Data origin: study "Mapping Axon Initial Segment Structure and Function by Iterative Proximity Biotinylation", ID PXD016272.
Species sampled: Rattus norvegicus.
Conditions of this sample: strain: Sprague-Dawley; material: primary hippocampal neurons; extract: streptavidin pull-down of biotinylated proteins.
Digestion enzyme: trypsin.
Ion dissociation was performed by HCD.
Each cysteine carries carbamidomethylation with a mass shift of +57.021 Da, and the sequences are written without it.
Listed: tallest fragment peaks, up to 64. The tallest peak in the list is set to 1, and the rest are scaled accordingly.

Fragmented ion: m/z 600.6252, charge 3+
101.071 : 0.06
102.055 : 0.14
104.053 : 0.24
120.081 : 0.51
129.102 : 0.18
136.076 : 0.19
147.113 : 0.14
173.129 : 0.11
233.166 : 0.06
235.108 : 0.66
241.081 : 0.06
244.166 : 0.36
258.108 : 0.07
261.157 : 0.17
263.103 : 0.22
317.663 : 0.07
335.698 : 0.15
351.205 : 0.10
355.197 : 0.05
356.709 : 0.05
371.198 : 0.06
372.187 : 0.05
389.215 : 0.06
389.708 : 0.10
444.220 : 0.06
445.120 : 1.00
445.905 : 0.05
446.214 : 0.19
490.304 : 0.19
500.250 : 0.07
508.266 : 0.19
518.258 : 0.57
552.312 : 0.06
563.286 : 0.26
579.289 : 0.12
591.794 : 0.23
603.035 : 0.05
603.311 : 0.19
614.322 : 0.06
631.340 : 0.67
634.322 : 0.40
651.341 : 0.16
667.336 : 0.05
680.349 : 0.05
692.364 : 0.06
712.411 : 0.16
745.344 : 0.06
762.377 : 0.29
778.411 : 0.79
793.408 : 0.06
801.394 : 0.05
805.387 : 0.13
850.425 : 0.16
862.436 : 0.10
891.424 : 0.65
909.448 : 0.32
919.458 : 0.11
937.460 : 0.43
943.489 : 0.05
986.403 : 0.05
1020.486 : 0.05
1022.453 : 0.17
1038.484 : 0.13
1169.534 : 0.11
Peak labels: 147.113 is y1, 261.157 is y2, 389.215 is y3, 518.258 is y4, 631.340 is y5, 778.411 is y6, 389.708 is y6++, 909.448 is y7, 1038.484 is y8, 563.286 is b5, 634.322 is b6, 317.663 is b6++, 762.377 is b7, 891.424 is b8, 446.214 is b8++, 1022.453 is b9, 1169.534 is b10, 129.102 is y1-H2O, 372.187 is y3-NH3, 500.250 is y4-H2O, 614.322 is y5-NH3, 1020.486 is y8-H2O, 745.344 is b7-NH3, 235.108 is internal SF, 258.108 is internal QE, 101.071 is Q immonium, 102.055 is E immonium, 104.053 is M immonium, 120.081 is F immonium
Match: KAESFAQEMFIEQNK
Conf.: 0.99
Modifications: none
Chemical formula: C79H122N20O26S
Calculated monoisotopic mass: 1798.8560 Da
Explained intensity: 58%
Bond coverage: 10 of 14
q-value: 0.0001
Protein: Shootin-1 (Shtn1, A0MZ67)
Protein's organism: Rattus norvegicus
Order not fixed by the main ion series: K1-F5